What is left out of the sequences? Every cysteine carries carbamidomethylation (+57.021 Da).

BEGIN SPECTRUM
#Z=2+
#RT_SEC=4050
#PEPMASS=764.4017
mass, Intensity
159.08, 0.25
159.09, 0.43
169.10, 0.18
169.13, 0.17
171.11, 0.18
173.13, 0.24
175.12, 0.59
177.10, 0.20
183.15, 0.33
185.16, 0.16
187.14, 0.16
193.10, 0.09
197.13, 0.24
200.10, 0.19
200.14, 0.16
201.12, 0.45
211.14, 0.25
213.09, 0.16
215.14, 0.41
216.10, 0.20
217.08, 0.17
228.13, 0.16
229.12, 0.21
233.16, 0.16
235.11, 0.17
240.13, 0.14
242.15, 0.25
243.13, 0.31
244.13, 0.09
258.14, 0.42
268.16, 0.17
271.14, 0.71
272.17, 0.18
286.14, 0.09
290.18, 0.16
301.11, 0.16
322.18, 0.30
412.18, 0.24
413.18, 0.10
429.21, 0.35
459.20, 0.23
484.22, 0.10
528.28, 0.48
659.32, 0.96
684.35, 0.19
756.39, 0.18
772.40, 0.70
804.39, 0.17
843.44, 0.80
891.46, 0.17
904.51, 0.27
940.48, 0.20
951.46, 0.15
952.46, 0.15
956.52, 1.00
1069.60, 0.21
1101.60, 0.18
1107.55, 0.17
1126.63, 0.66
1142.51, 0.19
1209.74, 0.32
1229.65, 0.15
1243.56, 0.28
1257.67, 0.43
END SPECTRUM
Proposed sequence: AAQMGILALMVH(ox)EK
Certainty: 95%
Elemental formula: C66H114N18O19S2
Theoretical neutral mass: 1526.7949 Da
Error: -4.0 ppm
Bonds covered: 9 of 13
Order taken from the database: A1-Q3, H12-K14
Interpreted peaks:
  171.11 internal-GI
  200.10 internal-AQ
  258.14 y2-H2O
  271.14 b3
  412.18 y3-NH3
  429.21 y3
  459.20 b5
  528.28 y4
  659.32 y5
  772.40 y6
  843.44 y7
  956.52 y8
  1069.60 y9
  1126.63 y10
  1257.67 y11

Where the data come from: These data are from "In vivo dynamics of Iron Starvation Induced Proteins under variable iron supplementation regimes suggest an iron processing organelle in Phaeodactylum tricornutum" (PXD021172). The sample was prepared from Phaeodactylum tricornutum. Recorded for this sample: material: cells. The proteins underwent trypsin digestion. MS instrument: Q Exactive Plus.